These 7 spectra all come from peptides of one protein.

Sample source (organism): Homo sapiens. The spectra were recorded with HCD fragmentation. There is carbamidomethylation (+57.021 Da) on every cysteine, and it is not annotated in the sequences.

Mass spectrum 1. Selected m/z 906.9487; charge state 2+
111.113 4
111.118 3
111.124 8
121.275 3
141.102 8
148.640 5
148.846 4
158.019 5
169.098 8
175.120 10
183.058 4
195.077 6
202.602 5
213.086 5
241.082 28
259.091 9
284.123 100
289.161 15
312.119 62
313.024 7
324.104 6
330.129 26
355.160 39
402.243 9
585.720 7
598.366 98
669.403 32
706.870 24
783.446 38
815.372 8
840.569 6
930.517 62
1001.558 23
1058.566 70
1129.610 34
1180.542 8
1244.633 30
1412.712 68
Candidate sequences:
1) EEAAPADAGAFNAPVINR [firm, 99%]
What each peak is: 141.102 [internal AP-CO] | 169.098 [internal AP] | 175.120 [y1] | 241.082 [b2-H2O] | 259.091 [b2] | 284.123 [internal PAD] | 289.161 [y2] | 312.119 [b3-H2O] | 330.129 [b3] | 355.160 [internal APAD] | 402.243 [y3] | 598.366 [y5] | 669.403 [y6] | 706.870 [y14^2] | 783.446 [y7] | 930.517 [y8] | 1001.558 [y9] | 1058.566 [y10] | 1129.610 [y11] | 1244.633 [y12] | 1412.712 [y14]

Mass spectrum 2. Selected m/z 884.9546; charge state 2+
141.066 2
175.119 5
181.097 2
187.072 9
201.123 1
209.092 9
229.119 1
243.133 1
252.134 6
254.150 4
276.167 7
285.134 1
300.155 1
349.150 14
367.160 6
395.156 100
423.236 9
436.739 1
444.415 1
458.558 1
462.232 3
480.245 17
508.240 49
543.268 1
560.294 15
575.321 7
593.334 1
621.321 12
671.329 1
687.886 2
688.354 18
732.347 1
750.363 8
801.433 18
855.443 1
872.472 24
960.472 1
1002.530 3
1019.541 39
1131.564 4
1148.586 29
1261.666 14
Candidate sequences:
1) (pyro)-QPADLLEFALQHFTR [firm, 99%]
What each peak is: 175.119 [y1] | 181.097 [a2] | 187.072 [internal AD] | 201.123 [internal DL-CO] | 209.092 [b2] | 229.119 [internal DL] | 243.133 [internal LE] | 252.134 [a3] | 276.167 [y2] | 285.134 [internal HF] | 300.155 [internal ADL] | 367.160 [a4] | 395.156 [b4] | 423.236 [y3] | 436.739 [y7^2] | 480.245 [a5] | 508.240 [b5] | 543.268 [y4-NH3] | 560.294 [y4] | 621.321 [b6] | 671.329 [y5-NH3] | 687.886 [y11^2] | 688.354 [y5] | 750.363 [b7] | 801.433 [y6] | 855.443 [y7-NH3] | 872.472 [y7] | 1019.541 [y8] | 1131.564 [y9-NH3] | 1148.586 [y9] | 1261.666 [y10]

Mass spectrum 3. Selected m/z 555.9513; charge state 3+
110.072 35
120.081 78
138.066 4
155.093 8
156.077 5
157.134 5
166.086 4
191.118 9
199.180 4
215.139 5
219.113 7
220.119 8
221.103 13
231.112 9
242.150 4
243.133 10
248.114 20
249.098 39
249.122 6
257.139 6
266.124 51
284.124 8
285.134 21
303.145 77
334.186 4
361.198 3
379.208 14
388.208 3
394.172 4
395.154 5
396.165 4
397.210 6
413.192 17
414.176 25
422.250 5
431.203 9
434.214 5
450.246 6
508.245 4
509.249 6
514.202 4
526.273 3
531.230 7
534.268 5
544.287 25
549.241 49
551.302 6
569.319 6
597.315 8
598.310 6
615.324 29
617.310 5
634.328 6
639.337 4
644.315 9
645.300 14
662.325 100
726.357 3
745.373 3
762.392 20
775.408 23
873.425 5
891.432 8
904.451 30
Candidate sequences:
1) HQPADLLEFALQHF [firm, 99%]
What each peak is: 110.072 [immonium H] | 120.081 [immonium F] | 166.086 [y1] | 191.118 [internal FA-CO] | 215.139 [internal LE-CO] | 219.113 [internal FA] | 242.150 [internal LQ] | 243.133 [internal LE] | 248.114 [b2-H2O] | 249.098 [b2-NH3] | 266.124 [b2] | 284.124 [internal PAD] | 285.134 [y2-H2O] | 303.145 [y2] | 379.208 [internal LQH] | 388.208 [b7^2] | 397.210 [internal PADL] | 413.192 [y3-H2O] | 414.176 [y3-NH3] | 431.203 [y3] | 434.214 [b4] | 450.246 [internal ALQH] | 526.273 [y4-H2O] | 531.230 [b5-H2O] | 544.287 [y4] | 549.241 [b5] | 615.324 [y5] | 634.328 [a6] | 639.337 [internal PADLLE] | 644.315 [b6-H2O] | 645.300 [b6-NH3] | 662.325 [b6] | 745.373 [y6-NH3] | 762.392 [y6] | 775.408 [b7] | 873.425 [y7-H2O] | 891.432 [y7] | 904.451 [b8]

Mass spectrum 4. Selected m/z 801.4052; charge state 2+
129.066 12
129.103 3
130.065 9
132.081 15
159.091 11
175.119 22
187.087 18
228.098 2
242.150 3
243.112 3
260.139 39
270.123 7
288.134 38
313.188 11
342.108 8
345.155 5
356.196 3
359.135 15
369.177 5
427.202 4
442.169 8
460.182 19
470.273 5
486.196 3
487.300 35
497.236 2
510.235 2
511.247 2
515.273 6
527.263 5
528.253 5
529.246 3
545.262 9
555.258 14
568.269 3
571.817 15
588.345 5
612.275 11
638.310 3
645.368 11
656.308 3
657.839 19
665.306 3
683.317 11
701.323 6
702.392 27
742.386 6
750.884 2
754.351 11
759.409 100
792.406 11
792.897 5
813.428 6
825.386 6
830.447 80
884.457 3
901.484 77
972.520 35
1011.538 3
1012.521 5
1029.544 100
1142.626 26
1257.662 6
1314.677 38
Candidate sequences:
1) TWGDLGAAAGGGTPSKGV [good, 90%]
What each peak is: 129.066 [internal GA] | 159.091 [immonium W] | 242.150 [internal LGA] | 243.112 [internal AGGG] | 260.139 [a2] | 270.123 [b2-H2O] | 288.134 [b2] | 313.188 [internal PSK] | 345.155 [b3] | 442.169 [b4-H2O] | 460.182 [b4] | 470.273 [y5-NH3] | 487.300 [y5] | 515.273 [y13^2] | 555.258 [b5-H2O] | 571.817 [y14^2] | 588.345 [y6] | 612.275 [b6-H2O] | 645.368 [y7] | 657.839 [y16^2] | 683.317 [b7-H2O] | 701.323 [b7] | 702.392 [y8] | 742.386 [y9-NH3] | 750.884 [y17^2] | 754.351 [b8-H2O] | 759.409 [y9] | 792.406 [parent-H2O^2] | 792.897 [parent-NH3^2] | 813.428 [y10-NH3] | 825.386 [b9-H2O] | 830.447 [y10] | 884.457 [y11-NH3] | 901.484 [y11] | 972.520 [y12] | 1011.538 [y13-H2O] | 1012.521 [y13-NH3] | 1029.544 [y13] | 1142.626 [y14] | 1257.662 [y15] | 1314.677 [y16]

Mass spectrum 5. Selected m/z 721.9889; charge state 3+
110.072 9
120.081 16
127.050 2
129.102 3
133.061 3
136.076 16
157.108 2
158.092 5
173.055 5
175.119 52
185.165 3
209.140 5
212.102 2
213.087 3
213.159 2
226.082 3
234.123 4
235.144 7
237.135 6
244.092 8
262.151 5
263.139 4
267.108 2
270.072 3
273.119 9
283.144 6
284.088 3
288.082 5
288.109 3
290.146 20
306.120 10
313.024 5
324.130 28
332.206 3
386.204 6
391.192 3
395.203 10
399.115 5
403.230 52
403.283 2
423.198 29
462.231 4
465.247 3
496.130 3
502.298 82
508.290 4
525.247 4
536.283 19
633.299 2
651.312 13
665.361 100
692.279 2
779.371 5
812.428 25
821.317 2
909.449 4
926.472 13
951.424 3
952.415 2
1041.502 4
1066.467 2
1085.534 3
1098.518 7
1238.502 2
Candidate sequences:
1) GEHVIDQGDDGDNFYVIDR [firm, 99%]
What each peak is: 110.072 [immonium H] | 120.081 [immonium F] | 136.076 [immonium Y] | 157.108 [y1-H2O] | 158.092 [y1-NH3] | 173.055 [internal GD] | 175.119 [y1] | 185.165 [internal VI-CO] | 209.140 [internal HV-CO] | 212.102 [b4^2] | 213.159 [internal VI] | 235.144 [internal YV-CO] | 237.135 [internal HV] | 244.092 [internal DQ] | 263.139 [internal YV] | 267.108 [internal EH] | 273.119 [y2-NH3] | 288.082 [internal GDD] | 290.146 [y2] | 306.120 [b3-H2O] | 324.130 [b3] | 386.204 [y3-NH3] | 395.203 [a4] | 403.230 [y3] | 423.198 [b4] | 465.247 [internal HVID] | 502.298 [y4] | 508.290 [a5] | 536.283 [b5] | 633.299 [b6-H2O] | 651.312 [b6] | 665.361 [y5] | 779.371 [b7] | 812.428 [y6] | 909.449 [y7-NH3] | 926.472 [y7] | 951.424 [b9] | 1041.502 [y8] | 1098.518 [y9] | 1238.502 [b12]

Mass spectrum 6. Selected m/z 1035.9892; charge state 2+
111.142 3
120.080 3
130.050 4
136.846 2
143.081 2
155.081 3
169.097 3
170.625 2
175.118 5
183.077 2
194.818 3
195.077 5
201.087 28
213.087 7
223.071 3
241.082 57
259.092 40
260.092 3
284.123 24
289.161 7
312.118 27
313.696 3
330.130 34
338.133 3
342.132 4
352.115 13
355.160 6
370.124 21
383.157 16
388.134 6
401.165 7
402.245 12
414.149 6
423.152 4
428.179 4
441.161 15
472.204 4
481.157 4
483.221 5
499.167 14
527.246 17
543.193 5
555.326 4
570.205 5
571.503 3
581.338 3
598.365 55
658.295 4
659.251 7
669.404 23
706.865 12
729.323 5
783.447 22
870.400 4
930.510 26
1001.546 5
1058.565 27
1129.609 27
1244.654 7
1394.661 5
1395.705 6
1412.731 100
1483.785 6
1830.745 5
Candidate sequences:
1) EEEEAAPADAGAFNAPVINR [firm, 99%]
What each peak is: 120.080 [immonium F] | 143.081 [internal AA] | 169.097 [internal AP] | 175.118 [y1] | 183.077 [internal EA-H2O] | 201.087 [internal EA] | 241.082 [b2-H2O] | 259.092 [b2] | 284.123 [internal PAD] | 289.161 [y2] | 312.118 [internal EEA-H2O] | 330.130 [internal EEA] | 355.160 [internal APAD] | 370.124 [b3-H2O] | 388.134 [b3] | 401.165 [internal EEAA] | 402.245 [y3] | 483.221 [internal PADAGA] | 499.167 [b4-H2O] | 570.205 [b5-H2O] | 581.338 [y5-NH3] | 598.365 [y5] | 659.251 [b6] | 669.404 [y6] | 706.865 [y14^2] | 783.447 [y7] | 930.510 [y8] | 1001.546 [y9] | 1058.565 [y10] | 1129.609 [y11] | 1395.705 [y14-NH3] | 1412.731 [y14]

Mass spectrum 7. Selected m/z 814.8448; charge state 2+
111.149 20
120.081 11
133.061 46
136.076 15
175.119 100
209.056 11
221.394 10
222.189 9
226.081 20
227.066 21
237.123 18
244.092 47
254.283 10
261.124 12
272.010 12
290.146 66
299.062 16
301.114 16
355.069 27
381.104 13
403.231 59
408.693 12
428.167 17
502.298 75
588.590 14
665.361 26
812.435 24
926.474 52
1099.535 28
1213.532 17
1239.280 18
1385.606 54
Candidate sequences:
1) DQGDDGDNFYVIDR [firm, 99%]
What each peak is: 120.081 [immonium F] | 136.076 [immonium Y] | 175.119 [y1] | 226.081 [b2-H2O] | 227.066 [b2-NH3] | 244.092 [b2] | 290.146 [y2] | 301.114 [b3] | 403.231 [y3] | 502.298 [y4] | 665.361 [y5] | 812.435 [y6] | 926.474 [y7] | 1213.532 [y10] | 1385.606 [y12]

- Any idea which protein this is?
  cAMP-dependent protein kinase type II-beta regulatory subunit (PRKAR2B, P31323).

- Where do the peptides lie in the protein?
  HQPADLLEFALQHF (23-36), QPADLLEFALQHFTR (24-38), TWGDLGAAAGGGTPSKGV (57-74), EEEEAAPADAGAFNAPVINR (89-108), EEAAPADAGAFNAPVINR (91-108), GEHVIDQGDDGDNFYVIDR (178-196), DQGDDGDNFYVIDR (183-196).

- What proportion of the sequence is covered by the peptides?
  In residues: 73 of 418, or 17%.